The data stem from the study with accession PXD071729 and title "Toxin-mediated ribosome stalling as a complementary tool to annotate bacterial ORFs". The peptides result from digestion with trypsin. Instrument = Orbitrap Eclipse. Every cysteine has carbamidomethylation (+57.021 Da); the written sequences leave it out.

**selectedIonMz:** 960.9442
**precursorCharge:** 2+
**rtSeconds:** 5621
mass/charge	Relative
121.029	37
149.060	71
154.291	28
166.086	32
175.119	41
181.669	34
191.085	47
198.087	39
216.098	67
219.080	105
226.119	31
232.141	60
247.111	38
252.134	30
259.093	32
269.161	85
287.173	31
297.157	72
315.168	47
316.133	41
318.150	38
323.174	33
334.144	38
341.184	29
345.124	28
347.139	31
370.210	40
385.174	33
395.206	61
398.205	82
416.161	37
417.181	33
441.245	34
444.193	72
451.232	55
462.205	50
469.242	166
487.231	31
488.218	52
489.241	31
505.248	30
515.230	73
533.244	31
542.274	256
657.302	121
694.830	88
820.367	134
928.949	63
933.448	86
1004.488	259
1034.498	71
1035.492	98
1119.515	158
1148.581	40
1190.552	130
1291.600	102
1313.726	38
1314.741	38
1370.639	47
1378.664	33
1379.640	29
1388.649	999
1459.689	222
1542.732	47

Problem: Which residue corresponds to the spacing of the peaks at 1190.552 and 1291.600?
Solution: The spacing comes out at 101.048. That corresponds to threonine (T), residue mass 101.048.

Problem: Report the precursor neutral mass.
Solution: First m/z − 1.00728, then × 2: 1919.874 Da.

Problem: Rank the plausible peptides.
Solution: AGSVM(ox)APTADALYDFYGR - 0.99

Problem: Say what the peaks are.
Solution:
mz,ion
175.12,y1
191.09,internal-M(ox)A-CO
198.09,b3-H2O
216.10,b3
219.08,internal-M(ox)A
232.14,y2
247.11,internal-VM(ox)
287.17,a4
297.16,b4-H2O
315.17,b4
316.13,internal-M(ox)AP
318.15,internal-VM(ox)A
334.14,internal-SVM(ox)
341.18,internal-APTA
385.17,internal-PTAD
395.21,y3
398.21,b5-CH4SO
417.18,internal-M(ox)APT
444.19,b5-H2O
462.21,b5
469.24,b6-CH4SO
505.25,a6
515.23,b6-H2O
533.24,b6
542.27,y4
657.30,y5
694.83,y12²⁺
820.37,y6
928.95,parent-CH4SO²⁺
933.45,y7
1004.49,y8
1119.52,y9
1190.55,y10
1291.60,y11
1370.64,y12-H2O
1388.65,y12
1459.69,y13
1542.73,y14-CH4SO

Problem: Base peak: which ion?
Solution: What appears at m/z 1388.649 is y12, namely the last 12 residues (PTADALYDFYGR), charge 1+.

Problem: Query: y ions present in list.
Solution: y1, y2, y3, y4, y5, y6, y7, y8, y9, y10, y11, y12 and y13.

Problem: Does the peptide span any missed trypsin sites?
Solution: None present.